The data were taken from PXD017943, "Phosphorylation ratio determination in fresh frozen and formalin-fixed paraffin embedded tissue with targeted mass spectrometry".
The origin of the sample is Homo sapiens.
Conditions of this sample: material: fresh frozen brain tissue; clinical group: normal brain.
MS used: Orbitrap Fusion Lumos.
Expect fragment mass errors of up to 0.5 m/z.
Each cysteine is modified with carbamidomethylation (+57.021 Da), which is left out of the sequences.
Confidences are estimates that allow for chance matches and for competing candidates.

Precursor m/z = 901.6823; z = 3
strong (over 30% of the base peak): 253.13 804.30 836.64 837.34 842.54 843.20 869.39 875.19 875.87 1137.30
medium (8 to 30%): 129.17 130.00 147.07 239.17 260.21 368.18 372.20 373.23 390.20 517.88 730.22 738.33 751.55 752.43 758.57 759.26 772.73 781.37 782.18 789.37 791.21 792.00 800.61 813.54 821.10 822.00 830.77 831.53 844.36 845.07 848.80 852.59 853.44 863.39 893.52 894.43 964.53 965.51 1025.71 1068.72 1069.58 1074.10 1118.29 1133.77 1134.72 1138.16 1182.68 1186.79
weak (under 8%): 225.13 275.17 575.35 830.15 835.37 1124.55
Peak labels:
- y1, 147.07
- y2, 260.21
- y5, 575.35
- y6, 738.33
- y8, 964.53
- y17++, 1074.10
- y20+++, 863.39
- b2, 253.13
- b3, 390.20
- y1-H2O, 129.17
- a2, 225.13
- b3-H2O or y3-NH3, 372.20
- parent-H3PO4+++, 869.39
- y8 13C, 965.51
Putative peptide: DHHS(ph)THYRAS(ph)EEEPEYGEEIK
Posterior probability: 0.30
Alternative assignments: DHHST(ph)HYRAS(ph)EEEPEYGEEIK, probability 0.25; DHHS(ph)T(ph)HYRASEEEPEYGEEIK, probability 0.20; DHHS(ph)THY(ph)RASEEEPEYGEEIK, probability 0.05
The site of the modification is ambiguous.
Neutral mass: 2702.025 Da